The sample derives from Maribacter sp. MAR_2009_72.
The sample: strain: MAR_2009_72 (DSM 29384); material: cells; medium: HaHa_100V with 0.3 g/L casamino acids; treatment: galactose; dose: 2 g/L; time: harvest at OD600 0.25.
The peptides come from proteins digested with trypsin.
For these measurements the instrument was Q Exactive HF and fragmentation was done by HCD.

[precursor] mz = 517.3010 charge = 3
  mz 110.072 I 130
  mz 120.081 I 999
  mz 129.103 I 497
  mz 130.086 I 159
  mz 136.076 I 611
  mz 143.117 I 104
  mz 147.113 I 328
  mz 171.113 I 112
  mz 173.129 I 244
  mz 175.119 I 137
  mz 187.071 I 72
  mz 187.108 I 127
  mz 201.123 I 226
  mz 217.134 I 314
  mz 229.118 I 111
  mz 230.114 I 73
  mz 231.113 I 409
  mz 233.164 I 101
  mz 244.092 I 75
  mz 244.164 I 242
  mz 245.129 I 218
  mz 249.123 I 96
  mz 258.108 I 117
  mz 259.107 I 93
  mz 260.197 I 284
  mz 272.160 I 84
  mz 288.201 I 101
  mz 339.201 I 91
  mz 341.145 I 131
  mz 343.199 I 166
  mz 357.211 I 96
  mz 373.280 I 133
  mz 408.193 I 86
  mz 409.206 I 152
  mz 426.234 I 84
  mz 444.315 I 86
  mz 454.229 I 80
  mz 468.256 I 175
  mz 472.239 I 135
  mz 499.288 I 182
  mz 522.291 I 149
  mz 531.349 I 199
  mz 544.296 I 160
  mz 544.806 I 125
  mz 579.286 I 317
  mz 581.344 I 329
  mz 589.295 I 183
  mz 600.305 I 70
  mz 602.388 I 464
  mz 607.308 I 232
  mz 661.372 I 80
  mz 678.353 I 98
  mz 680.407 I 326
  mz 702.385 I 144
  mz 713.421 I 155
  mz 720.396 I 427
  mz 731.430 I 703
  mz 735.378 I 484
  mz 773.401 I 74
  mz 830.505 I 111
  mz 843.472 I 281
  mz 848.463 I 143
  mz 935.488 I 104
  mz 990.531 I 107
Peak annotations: {"129.103": "y1-H2O", "130.086": "y1-NH3", "136.076": "Y immonium", "147.113": "y1", "230.114": "int(ASA)", "260.197": "y2", "272.160": "int(SAL)", "339.201": "b3-H2O", "343.199": "int(ASAL)", "357.211": "b3", "373.280": "y3", "444.315": "y4", "531.349": "y5", "589.295": "b5-H2O", "602.388": "y6", "607.308": "b5", "702.385": "b13++", "713.421": "y7-H2O", "720.396": "b6", "731.430": "y7", "830.505": "y8"}
Putative IDs: {"DKLYSLVEASALIK": 0.99}
Molecular formula: C71H120N16O22
Monoisotopic mass: 1548.8763 Da
Backbone bonds with an ion: 10 of 13
Likely also present: EFADPFYVISHPK (3+, m/z 517.26): y2 244.164, y4 468.256, y5 581.344, y6 680.407, y7 843.472